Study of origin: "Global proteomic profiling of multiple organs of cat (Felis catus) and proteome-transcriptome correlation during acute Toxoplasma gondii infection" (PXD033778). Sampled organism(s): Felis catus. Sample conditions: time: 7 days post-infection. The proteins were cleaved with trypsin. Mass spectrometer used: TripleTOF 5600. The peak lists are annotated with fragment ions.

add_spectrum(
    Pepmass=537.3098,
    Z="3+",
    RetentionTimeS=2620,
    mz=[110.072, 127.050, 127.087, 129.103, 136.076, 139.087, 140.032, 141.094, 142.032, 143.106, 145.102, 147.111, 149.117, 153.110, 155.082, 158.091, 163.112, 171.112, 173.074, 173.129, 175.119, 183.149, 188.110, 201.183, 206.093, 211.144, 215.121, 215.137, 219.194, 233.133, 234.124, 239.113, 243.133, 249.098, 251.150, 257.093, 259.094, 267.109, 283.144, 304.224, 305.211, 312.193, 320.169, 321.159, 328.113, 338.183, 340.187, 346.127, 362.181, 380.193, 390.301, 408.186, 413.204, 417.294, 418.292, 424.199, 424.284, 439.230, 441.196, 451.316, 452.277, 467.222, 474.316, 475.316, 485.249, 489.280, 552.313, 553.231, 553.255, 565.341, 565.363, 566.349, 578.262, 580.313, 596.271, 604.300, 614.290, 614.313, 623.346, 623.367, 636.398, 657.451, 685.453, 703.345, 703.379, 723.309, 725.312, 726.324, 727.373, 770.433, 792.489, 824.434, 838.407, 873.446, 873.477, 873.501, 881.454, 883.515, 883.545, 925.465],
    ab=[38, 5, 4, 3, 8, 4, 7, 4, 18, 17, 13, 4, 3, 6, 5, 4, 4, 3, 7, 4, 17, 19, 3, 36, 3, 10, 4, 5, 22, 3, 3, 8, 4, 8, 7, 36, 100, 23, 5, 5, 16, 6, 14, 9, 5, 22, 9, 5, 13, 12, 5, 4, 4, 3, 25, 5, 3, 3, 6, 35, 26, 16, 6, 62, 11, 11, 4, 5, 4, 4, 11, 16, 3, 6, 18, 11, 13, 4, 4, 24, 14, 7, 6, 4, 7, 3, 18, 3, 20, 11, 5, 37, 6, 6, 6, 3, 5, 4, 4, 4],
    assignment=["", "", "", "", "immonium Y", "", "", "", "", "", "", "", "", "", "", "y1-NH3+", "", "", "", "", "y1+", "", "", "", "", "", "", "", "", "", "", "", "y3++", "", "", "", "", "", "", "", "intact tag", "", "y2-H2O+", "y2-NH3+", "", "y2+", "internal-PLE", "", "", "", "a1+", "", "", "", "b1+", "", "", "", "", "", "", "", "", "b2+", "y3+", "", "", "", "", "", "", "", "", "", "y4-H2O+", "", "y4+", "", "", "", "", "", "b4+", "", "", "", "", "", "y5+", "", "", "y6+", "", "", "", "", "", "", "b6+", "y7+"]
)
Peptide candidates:
#1 [+304.2054]-IGPITPLEFYR, probability 0.99
Modifications: an iTRAQ 8-plex tag on the N-terminus
Mass error: -6.6 ppm
Intensity explained: 28%
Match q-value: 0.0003
From protein: Bleomycin hydrolase (BLMH, A0ABI8A9U7)
Protein positions: 245-255
Observed mass: 1608.908 Da
Order not shown by the fragments: P3-I4